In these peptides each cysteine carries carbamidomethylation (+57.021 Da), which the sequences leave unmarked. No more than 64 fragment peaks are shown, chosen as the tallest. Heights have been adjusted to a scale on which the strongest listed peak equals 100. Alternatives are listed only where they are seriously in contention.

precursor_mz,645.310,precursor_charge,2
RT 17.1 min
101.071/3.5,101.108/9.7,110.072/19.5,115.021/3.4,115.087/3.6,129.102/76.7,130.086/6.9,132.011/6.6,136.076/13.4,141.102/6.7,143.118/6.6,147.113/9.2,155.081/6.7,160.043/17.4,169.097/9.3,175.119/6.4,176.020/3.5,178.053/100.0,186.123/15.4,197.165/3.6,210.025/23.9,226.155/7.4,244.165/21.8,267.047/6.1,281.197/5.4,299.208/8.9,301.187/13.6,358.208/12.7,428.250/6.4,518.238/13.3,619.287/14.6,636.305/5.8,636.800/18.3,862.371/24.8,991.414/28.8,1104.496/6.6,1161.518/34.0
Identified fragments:
* 147.11 = y1
* 244.17 = y2
* 301.19 = y3
* 358.21 = y4
* 518.24 = y5
* 619.29 = y6
* 862.37 = y8
* 991.41 = y9
* 1104.50 = y10
* 1161.52 = y11
* 186.12 = b2
* 299.21 = b3
* 428.25 = b4
* 129.10 = y1-H2O
* 130.09 = y1-NH3
* 226.16 = y2-H2O
* 169.10 = b2-NH3
* 281.20 = b3-H2O
* 101.11 = a1
* 636.31 = prec-H2O^2
* 636.80 = prec-NH3^2
* 155.08 = GP internal
Candidate peptides:
1) KGIENETCGGPK	firm
Modifications: only the fixed ones; Bonds covered: 10 of 11; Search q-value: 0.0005; Measured neutral mass: 1288.605 Da

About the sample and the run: Sample source (organism): Macrostomum lignano. Sample details: strain: DV1; material: adhesive footprints. Proteolysis: trypsin. MS/MS on Q Exactive, fragmentation by HCD.